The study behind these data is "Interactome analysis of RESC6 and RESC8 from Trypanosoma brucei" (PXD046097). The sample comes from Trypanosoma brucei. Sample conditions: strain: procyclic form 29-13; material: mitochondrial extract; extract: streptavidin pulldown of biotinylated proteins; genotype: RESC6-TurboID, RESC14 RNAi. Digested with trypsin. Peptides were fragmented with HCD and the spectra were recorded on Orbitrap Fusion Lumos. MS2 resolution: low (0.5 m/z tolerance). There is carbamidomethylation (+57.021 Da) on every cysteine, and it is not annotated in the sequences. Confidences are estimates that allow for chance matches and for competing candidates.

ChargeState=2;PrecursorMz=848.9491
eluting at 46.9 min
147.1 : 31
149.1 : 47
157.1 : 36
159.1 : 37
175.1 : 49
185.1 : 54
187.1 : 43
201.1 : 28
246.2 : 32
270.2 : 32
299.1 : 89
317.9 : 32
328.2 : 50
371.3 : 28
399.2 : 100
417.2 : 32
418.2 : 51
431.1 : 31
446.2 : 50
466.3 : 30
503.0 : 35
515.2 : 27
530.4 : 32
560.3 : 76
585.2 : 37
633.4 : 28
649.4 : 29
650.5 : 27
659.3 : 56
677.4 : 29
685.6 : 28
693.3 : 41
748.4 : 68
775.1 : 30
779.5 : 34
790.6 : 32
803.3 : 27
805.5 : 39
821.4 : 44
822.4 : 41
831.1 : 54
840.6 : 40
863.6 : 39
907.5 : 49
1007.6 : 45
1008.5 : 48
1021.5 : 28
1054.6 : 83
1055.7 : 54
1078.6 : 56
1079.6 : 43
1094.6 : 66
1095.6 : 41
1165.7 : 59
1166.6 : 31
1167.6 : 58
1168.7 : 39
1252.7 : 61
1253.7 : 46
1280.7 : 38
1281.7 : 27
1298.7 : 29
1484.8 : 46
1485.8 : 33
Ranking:
1. IVDAMLFQQNAYRK - 99%
Mods: none
Share of listed intensity explained: 30%
Backbone bonds with an ion: 9 of 13
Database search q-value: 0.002
Protein: Uncharacterized protein (30M24.380, Q586P5)
Neutral mass: 1695.884 Da
Assigned peaks:
mz,ion
147.1,y1
185.1,a2
328.2,b3
371.3,a4
399.2,b4
466.3,y3
530.4,b5
633.4,y5-H2O
685.6,y11 2+
779.5,y6
790.6,b7
907.5,y7
1054.6,y8
1055.7,y8 isotope
1167.6,y9
1168.7,y9 isotope
1298.7,y10
1484.8,y12
1485.8,y12 isotope